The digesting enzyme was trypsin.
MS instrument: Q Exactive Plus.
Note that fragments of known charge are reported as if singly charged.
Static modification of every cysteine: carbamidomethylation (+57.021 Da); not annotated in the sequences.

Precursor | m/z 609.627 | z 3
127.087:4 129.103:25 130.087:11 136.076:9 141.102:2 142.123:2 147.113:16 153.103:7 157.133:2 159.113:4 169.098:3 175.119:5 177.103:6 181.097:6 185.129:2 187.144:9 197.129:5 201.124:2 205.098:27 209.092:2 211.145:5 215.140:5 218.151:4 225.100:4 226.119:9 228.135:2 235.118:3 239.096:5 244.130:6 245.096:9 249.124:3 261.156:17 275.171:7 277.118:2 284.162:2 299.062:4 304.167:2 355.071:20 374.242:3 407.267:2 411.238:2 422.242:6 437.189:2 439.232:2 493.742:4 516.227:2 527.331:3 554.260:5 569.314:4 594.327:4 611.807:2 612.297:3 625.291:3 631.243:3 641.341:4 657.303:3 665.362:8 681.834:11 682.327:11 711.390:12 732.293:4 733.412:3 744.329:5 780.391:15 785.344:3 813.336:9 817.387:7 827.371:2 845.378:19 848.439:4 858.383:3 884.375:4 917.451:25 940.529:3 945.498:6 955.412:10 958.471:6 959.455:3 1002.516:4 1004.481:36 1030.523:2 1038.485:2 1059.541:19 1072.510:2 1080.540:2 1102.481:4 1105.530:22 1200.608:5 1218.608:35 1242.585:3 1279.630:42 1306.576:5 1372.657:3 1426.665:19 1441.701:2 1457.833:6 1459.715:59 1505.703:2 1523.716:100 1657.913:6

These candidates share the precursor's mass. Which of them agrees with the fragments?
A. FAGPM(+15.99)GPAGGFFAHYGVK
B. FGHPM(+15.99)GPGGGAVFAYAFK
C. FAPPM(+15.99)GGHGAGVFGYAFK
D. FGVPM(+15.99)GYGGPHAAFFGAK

D
Matched b and y ion counts: 1 for A, 3 for B, 2 for C and 16 for D.

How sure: 0.98
Fragment assignments:
m/z 129.103: y1-H2O
m/z 130.087: y1-NH3
m/z 136.076: immonium Y
m/z 147.113: y1
m/z 177.103: a2
m/z 201.124: y2-NH3
m/z 205.098: b2
m/z 218.151: y2
m/z 275.171: y3
m/z 304.167: b3
m/z 422.242: y4
m/z 569.314: y5
m/z 611.807: y12++
m/z 711.390: y7
m/z 848.439: y8
m/z 945.498: y9
m/z 1002.516: y10
m/z 1059.541: y11
m/z 1279.630: y13
m/z 1426.665: y14
m/z 1459.715: y15-CH4SO
m/z 1523.716: y15